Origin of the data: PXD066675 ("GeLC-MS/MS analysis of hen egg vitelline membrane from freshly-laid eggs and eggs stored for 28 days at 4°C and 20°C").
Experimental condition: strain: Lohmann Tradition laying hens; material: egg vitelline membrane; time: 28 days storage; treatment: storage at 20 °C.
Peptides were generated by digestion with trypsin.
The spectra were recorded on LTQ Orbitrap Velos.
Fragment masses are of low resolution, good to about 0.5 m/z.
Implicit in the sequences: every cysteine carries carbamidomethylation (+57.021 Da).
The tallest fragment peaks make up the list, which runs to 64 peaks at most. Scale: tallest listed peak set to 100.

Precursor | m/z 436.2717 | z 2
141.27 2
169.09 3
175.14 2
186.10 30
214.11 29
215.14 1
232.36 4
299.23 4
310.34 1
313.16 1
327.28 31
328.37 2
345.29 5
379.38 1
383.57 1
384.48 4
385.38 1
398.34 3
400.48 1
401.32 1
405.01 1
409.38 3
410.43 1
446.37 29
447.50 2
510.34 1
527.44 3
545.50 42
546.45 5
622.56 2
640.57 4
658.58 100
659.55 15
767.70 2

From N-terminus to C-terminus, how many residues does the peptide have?
The peptide is 8 residues long.

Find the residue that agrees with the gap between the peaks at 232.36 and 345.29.
Between the peaks lies a gap of 112.93, matching leucine or isoleucine (L/I), for which the residue mass is 113.08.

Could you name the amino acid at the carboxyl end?
Arginine, symbol R.

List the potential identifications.
NVLVTLGR (0.99)

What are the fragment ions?
186.10 = a2 | 214.11 = b2 | 232.36 = y2 | 299.23 = a3 | 327.28 = b3 | 345.29 = y3 | 398.34 = a4 | 409.38 = b4-NH3 | 446.37 = y4 | 447.50 = y4 M+1 | 545.50 = y5 | 546.45 = y5 M+1 | 658.58 = y6 | 659.55 = y6 M+1

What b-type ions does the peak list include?
b2 and b3.

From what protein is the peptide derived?
Mucin-5B (MUC5B, Q98UI9), residues 454 to 461 (other genes whose proteins hold it: 1).

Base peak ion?
The peak at m/z 658.58 comes from y6, that is, the last 6 residues (LVTLGR), charge 1+.